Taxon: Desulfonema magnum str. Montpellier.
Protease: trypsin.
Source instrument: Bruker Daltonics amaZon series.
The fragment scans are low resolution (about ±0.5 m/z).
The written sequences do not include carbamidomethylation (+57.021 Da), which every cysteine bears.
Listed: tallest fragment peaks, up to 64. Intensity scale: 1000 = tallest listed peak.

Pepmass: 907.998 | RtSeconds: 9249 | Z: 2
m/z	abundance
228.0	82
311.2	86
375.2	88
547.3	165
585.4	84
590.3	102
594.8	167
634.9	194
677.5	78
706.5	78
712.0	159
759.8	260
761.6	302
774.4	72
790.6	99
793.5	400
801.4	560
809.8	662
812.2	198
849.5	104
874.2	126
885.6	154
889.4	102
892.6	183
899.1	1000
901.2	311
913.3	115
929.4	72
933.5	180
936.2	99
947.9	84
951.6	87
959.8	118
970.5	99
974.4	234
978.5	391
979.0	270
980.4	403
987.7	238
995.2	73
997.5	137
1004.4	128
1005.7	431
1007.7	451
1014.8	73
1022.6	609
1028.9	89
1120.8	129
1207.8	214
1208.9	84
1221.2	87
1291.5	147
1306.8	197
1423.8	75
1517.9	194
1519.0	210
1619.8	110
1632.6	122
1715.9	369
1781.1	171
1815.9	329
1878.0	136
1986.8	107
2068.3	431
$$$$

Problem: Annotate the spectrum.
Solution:
ion	m/z
y3+	375.2
y5+	547.3
b6-H2O+	590.3
b7-H2O+	677.5
y14++	759.8
b8-H2O+	790.6
y7+	793.5
y15++	809.8
precursor-H2O++	899.1
b10-NH3+	1005.7
y9+	1007.7
b10+	1022.6
y10+	1120.8
y11+	1207.8
y11+ isotope	1208.9
y12+	1306.8
b14-NH3+	1423.8
y14+	1517.9
y14+ isotope	1519.0
y16+	1715.9

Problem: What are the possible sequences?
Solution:
* VPTPNVSIVDFVATVEK [98%]

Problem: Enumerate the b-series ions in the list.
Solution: b10.

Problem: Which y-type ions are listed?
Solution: y3, y5, y7, y9, y10, y11, y12, y14, y15 and y16.

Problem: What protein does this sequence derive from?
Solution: Glyceraldehyde-3-phosphate dehydrogenase (gap, A0A975GN32), residues 234 to 250.